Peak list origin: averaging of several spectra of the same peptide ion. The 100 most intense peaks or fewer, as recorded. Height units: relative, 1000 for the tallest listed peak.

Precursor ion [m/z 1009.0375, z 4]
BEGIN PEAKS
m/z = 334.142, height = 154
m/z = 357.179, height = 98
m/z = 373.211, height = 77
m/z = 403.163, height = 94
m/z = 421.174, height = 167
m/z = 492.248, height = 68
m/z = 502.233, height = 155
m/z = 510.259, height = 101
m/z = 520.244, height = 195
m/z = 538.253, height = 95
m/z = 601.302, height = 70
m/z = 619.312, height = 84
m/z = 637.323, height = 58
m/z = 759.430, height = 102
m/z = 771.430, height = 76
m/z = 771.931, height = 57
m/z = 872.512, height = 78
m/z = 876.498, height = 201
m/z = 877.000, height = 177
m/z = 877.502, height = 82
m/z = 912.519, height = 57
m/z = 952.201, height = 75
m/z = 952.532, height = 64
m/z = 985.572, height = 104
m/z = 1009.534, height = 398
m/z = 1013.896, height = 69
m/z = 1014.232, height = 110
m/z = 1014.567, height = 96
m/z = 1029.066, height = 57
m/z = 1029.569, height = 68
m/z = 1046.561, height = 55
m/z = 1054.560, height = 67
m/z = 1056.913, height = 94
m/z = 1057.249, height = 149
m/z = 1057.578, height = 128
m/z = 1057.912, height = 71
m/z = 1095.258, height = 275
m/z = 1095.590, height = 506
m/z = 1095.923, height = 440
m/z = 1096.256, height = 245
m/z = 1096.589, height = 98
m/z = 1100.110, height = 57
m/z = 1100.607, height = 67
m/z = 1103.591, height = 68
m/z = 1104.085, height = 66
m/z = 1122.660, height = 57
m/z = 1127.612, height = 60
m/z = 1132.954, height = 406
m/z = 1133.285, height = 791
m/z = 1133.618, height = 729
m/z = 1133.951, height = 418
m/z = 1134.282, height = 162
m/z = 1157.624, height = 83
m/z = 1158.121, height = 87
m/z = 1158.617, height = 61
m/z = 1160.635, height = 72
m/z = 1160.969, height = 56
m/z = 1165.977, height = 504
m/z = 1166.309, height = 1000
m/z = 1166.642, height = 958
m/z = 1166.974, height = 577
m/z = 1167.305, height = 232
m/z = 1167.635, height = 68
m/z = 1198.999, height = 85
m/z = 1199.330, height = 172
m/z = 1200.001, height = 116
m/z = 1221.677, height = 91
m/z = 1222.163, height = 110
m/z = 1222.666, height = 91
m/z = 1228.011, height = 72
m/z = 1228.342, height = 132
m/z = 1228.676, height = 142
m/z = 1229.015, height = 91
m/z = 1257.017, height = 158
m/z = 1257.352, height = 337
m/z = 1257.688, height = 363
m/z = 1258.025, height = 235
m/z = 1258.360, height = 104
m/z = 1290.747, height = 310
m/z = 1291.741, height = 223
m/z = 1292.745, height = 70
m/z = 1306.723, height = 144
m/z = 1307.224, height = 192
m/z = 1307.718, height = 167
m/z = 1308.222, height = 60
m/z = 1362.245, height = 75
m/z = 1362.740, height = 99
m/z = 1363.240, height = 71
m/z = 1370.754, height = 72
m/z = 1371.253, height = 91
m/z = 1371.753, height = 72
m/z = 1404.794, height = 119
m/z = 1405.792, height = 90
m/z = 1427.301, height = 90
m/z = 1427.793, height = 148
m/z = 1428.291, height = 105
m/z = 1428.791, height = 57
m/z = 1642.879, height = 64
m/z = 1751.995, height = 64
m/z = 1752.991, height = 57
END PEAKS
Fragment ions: 759.43 -> y7; 872.51 -> y8 +I; 1122.66 -> y10 +HL; 1290.75 -> y12 +PA; 1404.79 -> y13 +N; 771.43 -> y14++ +H; 1752.00 -> y16 +PL; 876.50 -> y16++; 1029.07 -> y19++ +SFA; 1100.11 -> y21++ +AA; 1157.62 -> y22++ +D; 1221.68 -> y23++ +K; 1306.72 -> y25++ +GI; 1370.75 -> y26++ +Q; 1427.30 -> y27++ +I; 1013.90 -> y29+++ +SV; 1056.91 -> y30+++ +E; 1095.26 -> y31+++ +D; 1132.95 -> y32+++ +I; 1165.98 -> y33+++ +V; 1199.00 -> y34+++ +V; 1228.01 -> y35+++ +S; 1257.02 -> y36+++ +S; 538.25 -> b5; 637.32 -> b6 +V; 1362.25 -> y26-NH3++; 334.14 -> b3-H2O; 421.17 -> b4-H2O; 520.24 -> b5-H2O; 619.31 -> b6-H2O; 510.26 -> a5; 373.21 -> SSVV internal; 771.93 -> y14++ iso1; 877.00 -> y16++ iso1; 877.50 -> y16++ iso2; 1014.23 -> y29+++ iso1; 1014.57 -> y29+++ iso2; 1029.57 -> y19++ iso1; 1057.25 -> y30+++ iso1; 1057.58 -> y30+++ iso2; 1057.91 -> y30+++ iso3; 1095.59 -> y31+++ iso1; 1095.92 -> y31+++ iso2; 1096.26 -> y31+++ iso3; 1100.61 -> y21++ iso1; 1133.29 -> y32+++ iso1; 1133.62 -> y32+++ iso2; 1133.95 -> y32+++ iso3; 1158.12 -> y22++ iso1; 1158.62 -> y22++ iso2; 1166.31 -> y33+++ iso1; 1166.64 -> y33+++ iso2; 1166.97 -> y33+++ iso3; 1199.33 -> y34+++ iso1; 1222.16 -> y23++ iso1; 1222.67 -> y23++ iso2; 1228.34 -> y35+++ iso1; 1228.68 -> y35+++ iso2; 1229.02 -> y35+++ iso3; 1257.35 -> y36+++ iso1; 1257.69 -> y36+++ iso2; 1258.03 -> y36+++ iso3; 1291.74 -> y12 iso1; 1292.75 -> y12 iso2; 1307.22 -> y25++ iso1; 1307.72 -> y25++ iso2; 1308.22 -> y25++ iso3; 1362.74 -> y26-NH3++ iso1; 1363.24 -> y26-NH3++ iso2; 1371.25 -> y26++ iso1; 1371.75 -> y26++ iso2; 1405.79 -> y13 iso1; 1427.79 -> y27++ iso1; 1428.29 -> y27++ iso2; 1428.79 -> y27++ iso3; 1752.99 -> y16 iso1
Top hit: YTSSVVIDESVIQGIKDAASFAPLHNPAHLIGIEEALK 0.99
Molecular formula: C182H290N46O57
Calculated mass: 4032.1208 Da
Matched intensity: 85%
Cleavages seen: 22 of 37
Source protein: Acetate kinase (ackA, P0A6A3)
Location: 99-136
Protein's organism: Escherichia coli
Order not shown by the fragments: Y1-T2, S10-V11, G14-I15, S20-A22, P23-L24, P27-A28, H29-L30, G32-K38

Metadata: Species: Escherichia coli. Precursor fragmentation: HCD.